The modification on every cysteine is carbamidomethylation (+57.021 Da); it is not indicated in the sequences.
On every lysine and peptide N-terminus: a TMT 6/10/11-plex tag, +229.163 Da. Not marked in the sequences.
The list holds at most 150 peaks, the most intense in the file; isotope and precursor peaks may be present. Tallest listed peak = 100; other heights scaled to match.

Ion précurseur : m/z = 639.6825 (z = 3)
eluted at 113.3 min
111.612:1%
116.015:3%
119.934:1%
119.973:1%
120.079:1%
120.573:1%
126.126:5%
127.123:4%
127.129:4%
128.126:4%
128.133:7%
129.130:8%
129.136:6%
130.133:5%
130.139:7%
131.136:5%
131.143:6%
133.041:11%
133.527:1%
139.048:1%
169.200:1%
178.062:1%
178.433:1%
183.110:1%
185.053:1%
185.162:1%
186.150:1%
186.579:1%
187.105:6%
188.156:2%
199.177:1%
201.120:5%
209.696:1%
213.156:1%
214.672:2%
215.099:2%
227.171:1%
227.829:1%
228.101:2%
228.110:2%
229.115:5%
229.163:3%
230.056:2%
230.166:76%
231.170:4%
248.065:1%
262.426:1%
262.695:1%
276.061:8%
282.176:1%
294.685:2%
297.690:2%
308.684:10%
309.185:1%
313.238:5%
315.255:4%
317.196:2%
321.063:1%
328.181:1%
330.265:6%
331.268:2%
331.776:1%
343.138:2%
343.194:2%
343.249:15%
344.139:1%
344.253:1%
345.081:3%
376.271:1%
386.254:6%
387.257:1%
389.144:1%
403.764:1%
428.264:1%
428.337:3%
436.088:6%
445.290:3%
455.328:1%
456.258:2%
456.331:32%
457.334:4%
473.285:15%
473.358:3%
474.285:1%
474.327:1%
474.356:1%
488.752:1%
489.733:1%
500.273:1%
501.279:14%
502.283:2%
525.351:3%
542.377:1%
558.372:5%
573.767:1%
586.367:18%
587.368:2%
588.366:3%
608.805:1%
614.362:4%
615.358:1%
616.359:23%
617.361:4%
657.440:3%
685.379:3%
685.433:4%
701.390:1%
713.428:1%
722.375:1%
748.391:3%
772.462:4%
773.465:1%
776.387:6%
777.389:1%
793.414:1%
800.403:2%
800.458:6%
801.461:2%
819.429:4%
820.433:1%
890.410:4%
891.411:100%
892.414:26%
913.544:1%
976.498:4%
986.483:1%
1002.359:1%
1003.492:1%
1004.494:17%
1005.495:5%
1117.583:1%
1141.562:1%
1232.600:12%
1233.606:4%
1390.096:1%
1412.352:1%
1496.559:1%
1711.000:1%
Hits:
#1 LICCDILDVLD(-h2o)K | 0.90
Modifications: dehydration on D11 | Formula: C79[13C]8H147N17[15N]2O24S2 | Calculated monoisotopic mass: 1916.0517 Da | Backbone bonds with an ion: 11 of 11 | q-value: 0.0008 | From protein: 14-3-3 protein epsilon (Ywhae, P62259) | Position in protein: 95-106 | Measured neutral mass: 1916.026 Da
Fragment matches:
m/z 126.126: reporter ion
m/z 127.123: reporter ion
m/z 127.129: reporter ion
m/z 128.126: reporter ion
m/z 128.133: reporter ion
m/z 129.130: reporter ion
m/z 129.136: reporter ion
m/z 130.133: reporter ion
m/z 130.139: reporter ion
m/z 131.136: reporter ion
m/z 131.143: reporter ion
m/z 133.041: imm. C(cam)
m/z 185.162: internal VL-CO
m/z 187.105: internal DV-CO
m/z 199.177: internal IL-CO
m/z 201.120: internal DI-CO
m/z 213.156: internal VL
m/z 215.099: internal DV
m/z 227.171: internal IL
m/z 229.115: internal DI
m/z 230.166: cleaved tag
m/z 231.170: cleaved tag isotope
m/z 248.065: internal CD-CO
m/z 276.061: internal CD
m/z 315.255: a1
m/z 321.063: internal CC
m/z 328.181: internal LDV
m/z 343.249: b1
m/z 344.253: b1 isotope
m/z 376.271: y1
m/z 389.144: internal CDI
m/z 428.337: a2
m/z 436.088: internal CCD
m/z 456.258: y2-NH3
m/z 456.331: b2
m/z 457.334: b2 isotope
m/z 473.285: y2
m/z 474.285: y2 isotope
m/z 586.367: y3
m/z 587.368: y3 isotope
m/z 588.366: a3
m/z 616.359: b3
m/z 617.361: b3 isotope
m/z 685.433: y4
m/z 748.391: a4
m/z 776.387: b4
m/z 777.389: b4 isotope
m/z 800.458: y5
m/z 801.461: y5 isotope
m/z 891.411: b5
m/z 892.414: b5 isotope
m/z 913.544: y6
m/z 976.498: a6
m/z 986.483: b6-H2O
m/z 1004.494: b6
m/z 1005.495: b6 isotope
m/z 1117.583: b7
m/z 1232.600: b8
m/z 1233.606: b8 isotope

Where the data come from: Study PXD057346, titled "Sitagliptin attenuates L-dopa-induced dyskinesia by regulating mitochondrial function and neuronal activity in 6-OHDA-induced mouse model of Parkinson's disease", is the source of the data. Species sampled: Mus musculus. Sample details: run type: fraction series; material: striatum; mixed conditions: vehicle + L-dopa and sitagliptin + L-dopa; fraction: fraction 09. The digestion used trypsin. For these measurements the instrument was Orbitrap Exploris 240 and fragmentation was done by HCD.